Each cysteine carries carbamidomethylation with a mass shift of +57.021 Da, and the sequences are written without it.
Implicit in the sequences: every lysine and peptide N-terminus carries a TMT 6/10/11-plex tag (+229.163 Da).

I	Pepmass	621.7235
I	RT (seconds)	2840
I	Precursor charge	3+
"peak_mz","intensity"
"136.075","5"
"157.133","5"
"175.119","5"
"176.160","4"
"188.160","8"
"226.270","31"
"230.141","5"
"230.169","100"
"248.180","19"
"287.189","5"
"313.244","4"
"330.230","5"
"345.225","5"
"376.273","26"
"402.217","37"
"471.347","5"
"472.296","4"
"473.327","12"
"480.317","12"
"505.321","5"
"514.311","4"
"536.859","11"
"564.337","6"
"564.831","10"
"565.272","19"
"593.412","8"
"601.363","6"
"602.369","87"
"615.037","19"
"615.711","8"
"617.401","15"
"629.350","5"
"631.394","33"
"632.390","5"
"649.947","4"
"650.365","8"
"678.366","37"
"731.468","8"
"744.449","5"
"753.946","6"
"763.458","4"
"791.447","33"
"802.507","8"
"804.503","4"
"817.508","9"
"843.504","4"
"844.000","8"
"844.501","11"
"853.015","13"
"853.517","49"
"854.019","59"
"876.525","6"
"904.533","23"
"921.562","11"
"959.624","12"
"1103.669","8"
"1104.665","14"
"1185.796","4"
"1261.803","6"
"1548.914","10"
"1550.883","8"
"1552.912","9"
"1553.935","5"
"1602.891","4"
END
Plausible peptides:
  GDYLLLKPEK - near certain
Formula: C79[13C]12H150N15[15N]3O22
Precursor mass error: +0.1 ppm
Share of listed intensity explained: 54%
Backbone bonds with an ion: 9 of 9
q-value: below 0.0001
Precursor neutral mass: 1862.149 Da
Assigned peaks: 136.075 imm(Y), 230.169 cleaved tag, 287.189 b1, 376.273 y1, 402.217 b2, 471.347 int(LK), 480.317 y4++, 505.321 y2, 536.859 y5++, 565.272 b3, 593.412 y6++, 602.369 y3, 615.711 p-H2O+++, 631.394 b7++, 649.947 y7++, 650.365 a4, 678.366 b4, 731.468 y8++, 744.449 b9++, 763.458 a5, 791.447 b5, 904.533 b6, 959.624 y4, 1185.796 y6, 1261.803 b7

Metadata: The sample is from Homo sapiens. The sample: strain: SaOS-2; material: osteosarcoma cells; tmt mix: MST4 overexpression and empty vector control, three replicates each. Digestion of the proteins employed trypsin. Peptides were fragmented with HCD and the spectra were recorded on Orbitrap Fusion.